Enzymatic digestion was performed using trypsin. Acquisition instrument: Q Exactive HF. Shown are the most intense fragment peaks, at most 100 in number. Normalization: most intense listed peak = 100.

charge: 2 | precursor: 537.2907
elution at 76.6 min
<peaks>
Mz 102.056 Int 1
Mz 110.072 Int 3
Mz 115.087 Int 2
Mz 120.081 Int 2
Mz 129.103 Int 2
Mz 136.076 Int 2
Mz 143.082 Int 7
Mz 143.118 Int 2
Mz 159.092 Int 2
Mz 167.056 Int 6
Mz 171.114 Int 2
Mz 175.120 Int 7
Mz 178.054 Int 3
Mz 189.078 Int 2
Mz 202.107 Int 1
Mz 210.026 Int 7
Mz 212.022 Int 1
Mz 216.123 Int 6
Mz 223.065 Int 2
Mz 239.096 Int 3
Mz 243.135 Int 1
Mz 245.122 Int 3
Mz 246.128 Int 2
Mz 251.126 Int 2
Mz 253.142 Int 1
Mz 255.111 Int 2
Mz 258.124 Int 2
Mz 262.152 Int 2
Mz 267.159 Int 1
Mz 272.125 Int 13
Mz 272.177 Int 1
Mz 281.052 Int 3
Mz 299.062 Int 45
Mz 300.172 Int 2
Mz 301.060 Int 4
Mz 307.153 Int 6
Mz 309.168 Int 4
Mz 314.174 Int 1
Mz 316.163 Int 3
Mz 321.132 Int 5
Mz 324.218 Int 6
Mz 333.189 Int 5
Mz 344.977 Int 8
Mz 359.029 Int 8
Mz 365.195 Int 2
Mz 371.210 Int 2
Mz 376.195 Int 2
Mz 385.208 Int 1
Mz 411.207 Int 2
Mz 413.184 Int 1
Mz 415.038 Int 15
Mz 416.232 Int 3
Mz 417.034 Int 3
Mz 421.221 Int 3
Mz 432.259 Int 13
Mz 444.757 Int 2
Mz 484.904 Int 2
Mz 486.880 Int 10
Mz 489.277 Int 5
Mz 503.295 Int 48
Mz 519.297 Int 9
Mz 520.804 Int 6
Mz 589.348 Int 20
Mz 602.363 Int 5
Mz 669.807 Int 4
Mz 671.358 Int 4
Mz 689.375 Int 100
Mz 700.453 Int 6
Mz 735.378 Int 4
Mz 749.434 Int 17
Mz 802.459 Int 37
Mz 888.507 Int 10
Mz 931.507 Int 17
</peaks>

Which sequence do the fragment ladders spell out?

Charge 2+ and m/z 537.2907 put the neutral mass of the precursor at 1072.567 Da.

y ladder (C-terminus first), start = water + proton (19.018):
y1 175.120: +156.102 = R
y2 262.152: +87.032 = S
y3 333.189: +71.037 = A
y4 432.259: +99.070 = V
y5 503.295: +71.036 = A
y6 689.375: +186.080 = W
y7 802.459: +113.084 = L/I
y8 931.507: +129.048 = E
MH+ exceeds the last y ion by 142.07, corresponding to maybe A + A

b ladder from the N-terminus, baseline proton = 1.007:
b2 143.082: +142.075 = maybe A + A
b3 272.125: +129.043 = E
b4 385.208: +113.083 = L/I

Sequence with mass gaps: [142.075]ELWAVASR. L = Leu or Ile.

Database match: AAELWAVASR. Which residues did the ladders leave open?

The gap of 142.075 is AA, calculated 142.074.
The peptide's calculated mass is 1072.567 Da.

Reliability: 99%
Fragment assignments:
m/z 102.056: E immonium
m/z 115.087: a2
m/z 143.082: b2
m/z 143.118: internal AV-CO
m/z 159.092: W immonium
m/z 171.114: internal AV
m/z 175.120: y1
m/z 243.135: internal EL
m/z 245.122: y2-NH3
m/z 258.124: internal WA
m/z 262.152: y2
m/z 272.125: b3
m/z 272.177: internal LW-CO
m/z 300.172: internal LW
m/z 314.174: internal AEL
m/z 316.163: y3-NH3
m/z 333.189: y3
m/z 371.210: internal LWA
m/z 385.208: b4
m/z 432.259: y4
m/z 503.295: y5
m/z 671.358: y6-H2O
m/z 689.375: y6
m/z 802.459: y7
m/z 931.507: y8